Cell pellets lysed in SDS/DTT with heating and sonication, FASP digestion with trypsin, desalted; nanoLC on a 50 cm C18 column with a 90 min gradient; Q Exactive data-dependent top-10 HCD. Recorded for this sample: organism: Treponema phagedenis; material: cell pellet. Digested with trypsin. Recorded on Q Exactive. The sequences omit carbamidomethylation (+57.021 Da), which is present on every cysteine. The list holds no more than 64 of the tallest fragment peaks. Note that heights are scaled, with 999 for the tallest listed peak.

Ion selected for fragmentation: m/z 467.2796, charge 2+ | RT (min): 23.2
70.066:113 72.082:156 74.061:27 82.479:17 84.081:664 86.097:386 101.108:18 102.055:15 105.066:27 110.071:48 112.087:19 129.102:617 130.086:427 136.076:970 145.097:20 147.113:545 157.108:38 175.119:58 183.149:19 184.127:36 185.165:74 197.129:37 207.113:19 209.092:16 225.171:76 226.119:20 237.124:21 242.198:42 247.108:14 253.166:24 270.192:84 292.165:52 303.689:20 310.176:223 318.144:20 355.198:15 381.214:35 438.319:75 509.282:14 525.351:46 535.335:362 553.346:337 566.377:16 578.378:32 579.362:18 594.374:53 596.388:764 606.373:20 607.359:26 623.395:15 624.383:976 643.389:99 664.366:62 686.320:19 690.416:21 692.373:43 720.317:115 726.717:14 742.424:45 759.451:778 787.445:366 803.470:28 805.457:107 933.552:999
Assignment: RIPVSAYK (prob. 0.95)
Modified residues: none | Molecular formula: C43H72N12O11 | Monoisotopic mass: 932.5444 Da | Explained intensity: 88% | Bond coverage: 4 of 7 | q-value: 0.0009 | Measured neutral mass: 932.545 Da | Order not fixed by the main ion series: R1-I2, P3-S5
Labelled peaks: {"y1": 147.113, "y2": 310.176, "y3": 381.214, "y6": 664.366, "b2": 270.192, "b5": 553.346, "b6": 624.383, "b7": 787.445, "y1-H2O": 129.102, "y1-NH3": 130.086, "y2-H2O": 292.165, "b2-NH3": 253.166, "b5-H2O": 535.335, "b6-H2O": 606.373, "b6-NH3": 607.359, "b6-H2O++": 303.689, "a2": 242.198, "a5": 525.351, "a6": 596.388, "a7": 759.451, "precursor": 933.552, "int(PV)": 197.129, "int(PVSA)": 355.198, "imm P": 70.066, "imm V": 72.082, "imm K-NH3": 84.081, "imm L/I": 86.097, "imm K": 101.108, "imm R-NH3": 112.087, "imm Y": 136.076}